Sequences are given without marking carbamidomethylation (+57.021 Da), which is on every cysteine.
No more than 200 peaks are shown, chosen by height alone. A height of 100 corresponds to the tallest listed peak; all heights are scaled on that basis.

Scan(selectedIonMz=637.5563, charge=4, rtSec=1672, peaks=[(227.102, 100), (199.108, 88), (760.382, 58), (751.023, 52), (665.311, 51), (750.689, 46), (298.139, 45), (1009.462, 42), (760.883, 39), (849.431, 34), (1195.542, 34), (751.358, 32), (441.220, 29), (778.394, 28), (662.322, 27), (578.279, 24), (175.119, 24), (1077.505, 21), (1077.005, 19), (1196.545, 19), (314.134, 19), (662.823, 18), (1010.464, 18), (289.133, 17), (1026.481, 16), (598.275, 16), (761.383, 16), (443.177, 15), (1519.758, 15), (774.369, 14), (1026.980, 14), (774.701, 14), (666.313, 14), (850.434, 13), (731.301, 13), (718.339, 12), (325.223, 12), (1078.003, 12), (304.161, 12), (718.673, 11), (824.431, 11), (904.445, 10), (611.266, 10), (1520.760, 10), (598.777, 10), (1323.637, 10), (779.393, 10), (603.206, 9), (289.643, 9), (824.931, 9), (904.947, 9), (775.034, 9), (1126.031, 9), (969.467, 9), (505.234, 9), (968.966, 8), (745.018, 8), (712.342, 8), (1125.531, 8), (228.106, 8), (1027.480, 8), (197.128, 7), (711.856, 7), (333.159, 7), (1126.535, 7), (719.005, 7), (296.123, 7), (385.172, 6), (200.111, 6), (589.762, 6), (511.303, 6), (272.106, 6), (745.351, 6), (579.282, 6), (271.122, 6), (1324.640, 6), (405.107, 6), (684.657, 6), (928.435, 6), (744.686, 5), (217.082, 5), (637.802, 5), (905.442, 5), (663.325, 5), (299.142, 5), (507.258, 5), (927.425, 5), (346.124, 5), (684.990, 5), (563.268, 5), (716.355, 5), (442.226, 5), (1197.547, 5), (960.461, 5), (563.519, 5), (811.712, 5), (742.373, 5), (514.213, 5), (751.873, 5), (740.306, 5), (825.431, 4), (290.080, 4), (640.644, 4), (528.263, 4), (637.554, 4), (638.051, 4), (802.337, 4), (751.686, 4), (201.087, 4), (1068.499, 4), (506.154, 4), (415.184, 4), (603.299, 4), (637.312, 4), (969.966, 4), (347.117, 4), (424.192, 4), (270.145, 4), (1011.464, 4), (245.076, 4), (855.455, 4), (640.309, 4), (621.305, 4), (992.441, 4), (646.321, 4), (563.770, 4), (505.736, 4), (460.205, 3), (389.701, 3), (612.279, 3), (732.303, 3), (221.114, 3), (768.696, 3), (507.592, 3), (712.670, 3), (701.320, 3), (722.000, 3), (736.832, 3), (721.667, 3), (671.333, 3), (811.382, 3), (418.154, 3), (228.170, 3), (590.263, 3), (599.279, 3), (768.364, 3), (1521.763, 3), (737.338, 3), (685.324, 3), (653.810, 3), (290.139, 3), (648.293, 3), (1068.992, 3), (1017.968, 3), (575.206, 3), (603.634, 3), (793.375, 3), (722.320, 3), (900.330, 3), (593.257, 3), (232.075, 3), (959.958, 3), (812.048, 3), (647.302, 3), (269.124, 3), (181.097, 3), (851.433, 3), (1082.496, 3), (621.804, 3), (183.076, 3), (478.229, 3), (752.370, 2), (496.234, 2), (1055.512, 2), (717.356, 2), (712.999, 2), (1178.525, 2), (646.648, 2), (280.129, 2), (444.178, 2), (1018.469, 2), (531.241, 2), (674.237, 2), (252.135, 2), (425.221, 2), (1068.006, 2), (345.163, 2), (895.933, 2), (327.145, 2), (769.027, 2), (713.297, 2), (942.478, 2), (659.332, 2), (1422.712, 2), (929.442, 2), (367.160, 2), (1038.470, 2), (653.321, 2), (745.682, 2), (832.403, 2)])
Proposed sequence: PEAPTDECKPVKWCALSHHER
Reliability: high
Chemical formula: C109H167N33O34S2
Monoisotopic mass: 2546.1795 Da
Matched intensity: 89%
Backbone bonds with an ion: 19 of 20
From protein: Serotransferrin (TF, P02787)
Organism: Homo sapiens
Measured neutral mass: 2546.196 Da
Order not fixed by the main ion series: P1-E2
Annotation:
mz,ion
175.119,y1
183.076,internal-EA-H2O
197.128,internal-PV
199.108,a2
200.111,a2 13C
201.087,internal-EA
217.082,internal-TD
221.114,y3²⁺
227.102,b2
228.106,b2 13C
228.170,internal-VK
232.075,internal-CA
245.076,internal-DE
270.145,a3
280.129,b3-H2O
289.133,internal-CK
289.643,y4²⁺
290.080,internal-EC
290.139,internal-CK 13C
296.123,internal-PTD-H2O
298.139,b3
299.142,b3 13C
304.161,y2
314.134,internal-PTD
325.223,internal-KPV
333.159,y5²⁺
346.124,internal-TDE
347.117,internal-WC
385.172,internal-APTD
389.701,y6²⁺
405.107,internal-DEC
418.154,internal-WCA
424.192,y3-NH3
425.221,y7²⁺
441.220,y3
442.226,y3 13C
443.177,internal-PTDE
444.178,internal-PTDE 13C
478.229,b5-H2O
505.234,y8²⁺
505.736,y8²⁺ 13C
506.154,internal-TDEC
507.258,y12³⁺
507.592,y12³⁺ 13C
511.303,internal-PVKW
531.241,internal-WCAL
563.268,y18⁴⁺
563.519,y18⁴⁺ 13C
563.770,y18⁴⁺ 13C2
578.279,y4
579.282,y4 13C
589.762,y9-NH3²⁺
590.263,y9-NH3²⁺ 13C
593.257,b6-H2O
598.275,y9²⁺
598.777,y9²⁺ 13C
599.279,y9²⁺ 13C2
603.206,internal-PTDEC
603.299,y14³⁺
603.634,y14³⁺ 13C
611.266,b6
637.554,prec⁴⁺
637.802,prec⁴⁺ 13C
638.051,prec⁴⁺ 13C2
647.302,y5-H2O
653.321,y10-H2O²⁺
653.810,y10-NH3²⁺
662.322,y10²⁺
662.823,y10²⁺ 13C
663.325,y10²⁺ 13C2
665.311,y5
666.313,y5 13C
671.333,internal-PVKWC
684.657,y16³⁺
684.990,y16³⁺ 13C
685.324,y16³⁺ 13C2
711.856,y11²⁺
718.339,y17³⁺
718.673,y17³⁺ 13C
719.005,y17³⁺ 13C2
731.301,internal-PTDECK
732.303,internal-PTDECK 13C
740.306,b7
742.373,internal-PVKWCA
750.689,y18³⁺
751.023,y18³⁺ 13C
751.358,y18³⁺ 13C2
751.686,y18³⁺ 13C3
751.873,y12-NH3²⁺
752.370,y12-NH3²⁺ 13C
760.382,y12²⁺
760.883,y12²⁺ 13C
761.383,y12²⁺ 13C2
774.369,y19³⁺
774.701,y19³⁺ 13C
775.034,y19³⁺ 13C2
778.394,y6
779.393,y6 13C
824.431,y13²⁺
824.931,y13²⁺ 13C
825.431,y13²⁺ 13C2
832.403,y7-NH3
849.431,y7
850.434,y7 13C
851.433,y7 13C2
895.933,y14-NH3²⁺
904.445,y14²⁺
904.947,y14²⁺ 13C
905.442,y14²⁺ 13C2
959.958,y15-H2O²⁺
960.461,y15-NH3²⁺
968.966,y15²⁺
969.467,y15²⁺ 13C
969.966,y15²⁺ 13C2
992.441,y8-NH3
1009.462,y8
1010.464,y8 13C
1011.464,y8 13C2
1017.968,y16-NH3²⁺
1018.469,y16-NH3²⁺ 13C
1026.481,y16²⁺
1026.980,y16²⁺ 13C
1027.480,y16²⁺ 13C2
1068.006,y17-H2O²⁺
1068.499,y17-NH3²⁺
1068.992,y17-NH3²⁺ 13C
1077.005,y17²⁺
1077.505,y17²⁺ 13C
1078.003,y17²⁺ 13C2
1125.531,y18²⁺
1126.031,y18²⁺ 13C
1126.535,y18²⁺ 13C2
1178.525,y9-NH3
1195.542,y9
1196.545,y9 13C
1197.547,y9 13C2
1323.637,y10
1324.640,y10 13C
1422.712,y11
1519.758,y12
1520.760,y12 13C
1521.763,y12 13C2

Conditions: The analysed material came from Homo sapiens. Experimental condition: strain: primary adipose-derived stem cells; medium: StemPro E8 serum- and albumin-free medium; time: 24 h preconditioning; method: nanoUPLC C18 reversed phase, Q Exactive Plus, positive mode, label-free. Fragment ions were generated by HCD.